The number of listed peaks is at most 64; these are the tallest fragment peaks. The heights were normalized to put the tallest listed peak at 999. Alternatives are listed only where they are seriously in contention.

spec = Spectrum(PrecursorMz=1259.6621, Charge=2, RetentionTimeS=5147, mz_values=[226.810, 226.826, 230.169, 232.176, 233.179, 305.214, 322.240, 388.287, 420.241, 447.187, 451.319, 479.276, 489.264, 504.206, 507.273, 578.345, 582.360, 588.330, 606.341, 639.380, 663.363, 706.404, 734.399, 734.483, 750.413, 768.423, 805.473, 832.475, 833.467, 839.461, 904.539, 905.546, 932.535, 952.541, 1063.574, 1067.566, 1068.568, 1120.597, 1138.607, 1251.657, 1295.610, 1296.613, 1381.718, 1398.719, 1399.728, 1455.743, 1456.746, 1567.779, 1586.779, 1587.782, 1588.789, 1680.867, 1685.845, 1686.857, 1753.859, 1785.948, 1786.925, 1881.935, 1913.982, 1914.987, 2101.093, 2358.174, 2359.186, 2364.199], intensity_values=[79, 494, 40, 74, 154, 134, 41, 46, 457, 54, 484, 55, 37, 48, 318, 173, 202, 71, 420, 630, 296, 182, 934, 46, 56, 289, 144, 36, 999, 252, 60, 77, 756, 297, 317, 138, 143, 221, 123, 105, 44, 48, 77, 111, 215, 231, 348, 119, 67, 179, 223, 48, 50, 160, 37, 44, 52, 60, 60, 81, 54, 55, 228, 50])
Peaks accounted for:
mz,ion
305.21,cleaved tag
420.24,b1
447.19,int PYAD
451.32,y1
479.28,a2
489.26,b2-H2O
507.27,b2
578.35,a3
582.36,y2
588.33,b3-H2O
606.34,b3
639.38,y3
663.36,b4
706.40,a5
734.40,b5
750.41,y4-H2O
768.42,y4
805.47,a6
833.47,b6
839.46,y5
904.54,a7
932.54,b7
952.54,y6
1063.57,b8
1067.57,y7
1068.57,y7 isotope
1120.60,b9
1138.61,y8
1398.72,y10
1455.74,y11
1456.75,y11 isotope
1586.78,y12
1685.85,y13
Leading candidate: (tmtpro)-DSVGAVVMGPYADLAEGMK(tmtpro) (99%)
PTMs: a TMTpro tag on the N-terminus and a TMTpro tag on K19; Theoretical neutral mass: 2517.3104 Da; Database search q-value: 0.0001

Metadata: Cleavage enzyme: trypsin. The instrument used was Orbitrap Fusion Lumos.